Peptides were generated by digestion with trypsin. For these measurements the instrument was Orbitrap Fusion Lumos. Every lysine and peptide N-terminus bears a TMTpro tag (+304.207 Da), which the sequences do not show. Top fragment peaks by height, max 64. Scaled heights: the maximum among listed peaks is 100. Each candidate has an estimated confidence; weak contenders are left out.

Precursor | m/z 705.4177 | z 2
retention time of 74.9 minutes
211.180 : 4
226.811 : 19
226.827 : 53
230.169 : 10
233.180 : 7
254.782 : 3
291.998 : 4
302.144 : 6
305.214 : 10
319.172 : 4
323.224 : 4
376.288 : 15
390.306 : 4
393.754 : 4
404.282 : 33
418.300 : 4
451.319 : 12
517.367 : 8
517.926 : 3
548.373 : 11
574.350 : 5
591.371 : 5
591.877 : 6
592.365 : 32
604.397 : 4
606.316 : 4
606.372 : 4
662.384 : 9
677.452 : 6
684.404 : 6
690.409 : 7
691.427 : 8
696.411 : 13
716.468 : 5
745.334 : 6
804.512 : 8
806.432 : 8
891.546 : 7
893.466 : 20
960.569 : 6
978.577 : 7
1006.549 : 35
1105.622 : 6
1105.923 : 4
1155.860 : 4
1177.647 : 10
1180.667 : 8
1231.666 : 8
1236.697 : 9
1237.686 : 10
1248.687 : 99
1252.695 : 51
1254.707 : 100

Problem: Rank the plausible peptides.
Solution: VLSSLSSLGSR, 0.99

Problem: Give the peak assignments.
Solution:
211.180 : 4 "none"
226.811 : 19 "none"
226.827 : 53 "none"
230.169 : 10 "none"
233.180 : 7 "none"
254.782 : 3 "none"
291.998 : 4 "none"
302.144 : 6 "y3-NH3+"
305.214 : 10 "whole tag"
319.172 : 4 "y3+"
323.224 : 4 "none"
376.288 : 15 "a1+"
390.306 : 4 "none"
393.754 : 4 "none"
404.282 : 33 "b1+"
418.300 : 4 "none"
451.319 : 12 "none"
517.367 : 8 "b2+"
517.926 : 3 "none"
548.373 : 11 "none"
574.350 : 5 "none"
591.371 : 5 "none"
591.877 : 6 "none"
592.365 : 32 "none"
604.397 : 4 "b3+"
606.316 : 4 "y6+"
606.372 : 4 "none"
662.384 : 9 "none"
677.452 : 6 "none"
684.404 : 6 "none"
690.409 : 7 "none"
691.427 : 8 "b4+"
696.411 : 13 "parent-H2O++"
716.468 : 5 "none"
745.334 : 6 "none"
804.512 : 8 "b5+"
806.432 : 8 "y8+"
891.546 : 7 "b6+"
893.466 : 20 "y9+"
960.569 : 6 "b7-H2O+"
978.577 : 7 "b7+"
1006.549 : 35 "y10+"
1105.622 : 6 "none"
1105.923 : 4 "none"
1155.860 : 4 "none"
1177.647 : 10 "none"
1180.667 : 8 "none"
1231.666 : 8 "none"
1236.697 : 9 "none"
1237.686 : 10 "none"
1248.687 : 99 "none"
1252.695 : 51 "none"
1254.707 : 100 "none"

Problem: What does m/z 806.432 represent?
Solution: Assignment for m/z 806.432: y8+, i.e. the last 8 residues (SLSSLGSR), charge 1+.

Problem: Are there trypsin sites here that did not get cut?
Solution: Missed sites: 0.

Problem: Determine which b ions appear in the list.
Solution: b1, b2, b3, b4, b5, b6 and b7.

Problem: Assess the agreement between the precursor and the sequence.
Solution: From the calculated m/z, 705.4178, an error of -0.1 ppm follows.